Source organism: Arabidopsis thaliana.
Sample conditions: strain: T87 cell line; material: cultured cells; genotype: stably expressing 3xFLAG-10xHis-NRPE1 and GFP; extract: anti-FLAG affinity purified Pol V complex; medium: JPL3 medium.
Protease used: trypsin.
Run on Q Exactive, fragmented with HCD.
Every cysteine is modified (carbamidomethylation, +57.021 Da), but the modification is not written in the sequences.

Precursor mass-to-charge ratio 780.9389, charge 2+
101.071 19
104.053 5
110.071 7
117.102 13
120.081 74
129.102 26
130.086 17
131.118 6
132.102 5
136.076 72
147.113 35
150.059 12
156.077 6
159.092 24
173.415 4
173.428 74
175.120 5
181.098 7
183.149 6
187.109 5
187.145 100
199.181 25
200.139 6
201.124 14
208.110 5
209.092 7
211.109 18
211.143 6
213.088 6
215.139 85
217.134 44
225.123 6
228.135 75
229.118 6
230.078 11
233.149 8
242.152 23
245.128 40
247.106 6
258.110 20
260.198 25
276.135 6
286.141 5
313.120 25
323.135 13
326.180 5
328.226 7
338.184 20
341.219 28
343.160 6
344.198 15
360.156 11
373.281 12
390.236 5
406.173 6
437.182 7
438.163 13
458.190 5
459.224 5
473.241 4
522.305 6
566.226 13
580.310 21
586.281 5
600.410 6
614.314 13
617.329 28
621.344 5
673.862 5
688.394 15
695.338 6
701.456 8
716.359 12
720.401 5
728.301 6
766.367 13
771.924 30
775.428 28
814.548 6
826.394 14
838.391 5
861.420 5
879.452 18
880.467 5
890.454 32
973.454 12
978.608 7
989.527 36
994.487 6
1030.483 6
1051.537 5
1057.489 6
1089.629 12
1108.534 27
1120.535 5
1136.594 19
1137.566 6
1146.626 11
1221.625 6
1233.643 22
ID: TILPFVDSGLQSGVK
Match probability: 99%
Competing matches: none found
Molecular formula: C71H117N17O22 | Mass error: +4.7 ppm | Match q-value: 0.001 | Neutral mass: 1559.863 Da
Peak annotations:
- imm Q, 101.071
- imm F, 120.081
- y1-H2O, 129.102
- y1-NH3, 130.086
- y1, 147.113
- a2, 187.145
- b2, 215.139
- b3, 328.226
- int(PFV), 344.198
- y4, 390.236
- int(PFVD), 459.224
- y12++, 617.329
- y13++, 673.862
- y7, 688.394
- p-H2O++, 771.924
- y8, 775.428
- y9, 890.454
- y10, 989.527
- y11, 1136.594
- y12, 1233.643